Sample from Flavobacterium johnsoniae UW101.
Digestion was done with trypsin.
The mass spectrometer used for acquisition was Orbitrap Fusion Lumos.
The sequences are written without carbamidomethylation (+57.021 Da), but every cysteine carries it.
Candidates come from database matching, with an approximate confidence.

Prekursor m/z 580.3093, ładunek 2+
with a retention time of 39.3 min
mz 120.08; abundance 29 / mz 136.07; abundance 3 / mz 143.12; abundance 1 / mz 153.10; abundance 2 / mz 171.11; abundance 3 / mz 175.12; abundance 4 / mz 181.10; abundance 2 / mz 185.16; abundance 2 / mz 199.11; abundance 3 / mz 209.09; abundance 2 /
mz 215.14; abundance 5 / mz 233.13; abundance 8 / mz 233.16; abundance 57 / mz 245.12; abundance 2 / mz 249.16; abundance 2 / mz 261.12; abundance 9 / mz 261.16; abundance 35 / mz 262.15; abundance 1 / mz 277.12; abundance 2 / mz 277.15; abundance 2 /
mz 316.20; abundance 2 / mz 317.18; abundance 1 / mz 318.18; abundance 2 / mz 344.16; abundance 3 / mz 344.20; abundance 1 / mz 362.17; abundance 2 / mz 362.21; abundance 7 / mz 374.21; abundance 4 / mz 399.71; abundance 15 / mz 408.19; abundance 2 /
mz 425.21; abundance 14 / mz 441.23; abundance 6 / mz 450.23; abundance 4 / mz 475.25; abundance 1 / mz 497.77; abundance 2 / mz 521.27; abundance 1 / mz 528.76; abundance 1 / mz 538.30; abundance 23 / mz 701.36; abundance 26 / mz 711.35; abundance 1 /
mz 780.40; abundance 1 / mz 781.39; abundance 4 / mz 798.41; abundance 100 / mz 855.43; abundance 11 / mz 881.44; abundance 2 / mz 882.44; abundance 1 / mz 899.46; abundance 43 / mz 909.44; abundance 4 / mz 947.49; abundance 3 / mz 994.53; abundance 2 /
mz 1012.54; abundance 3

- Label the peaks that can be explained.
  175.12: y1, 262.15: y2, 425.21: y3, 538.30: y4, 701.36: y5, 798.41: y6, 399.71: y6 2+, 899.46: y7, 450.23: y7 2+, 1012.54: y8, 261.16: b2, 362.21: b3, 245.12: y2-NH3, 408.19: y3-NH3, 521.27: y4-NH3, 780.40: y6-H2O, 781.39: y6-NH3, 881.44: y7-H2O, 882.44: y7-NH3, 441.23: y7-H2O 2+, 994.53: y8-H2O, 497.77: y8-H2O 2+, 344.20: b3-H2O, 233.16: a2, 171.11: TP-CO internal, 181.10: TP-H2O internal, 199.11: TP internal, 215.14: LT internal, 233.13: PY-CO internal, 249.16: YI-CO internal, 261.12: PY internal, 277.15: YI internal, 344.16: TPY-H2O internal, 362.17: TPY internal, 374.21: PYI internal, 475.25: LTPY internal, 120.08: immonium F, 136.07: immonium Y

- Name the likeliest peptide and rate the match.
  FLTPYIYSR
Probability: 0.99

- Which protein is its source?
  histidine kinase (Fjoh_2316, A5FHH5), residues 80 to 88.

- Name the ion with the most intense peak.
  At m/z 798.41: y6, corresponding to the last 6 residues (PYIYSR), charge 1+.

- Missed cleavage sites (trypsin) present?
  It has none.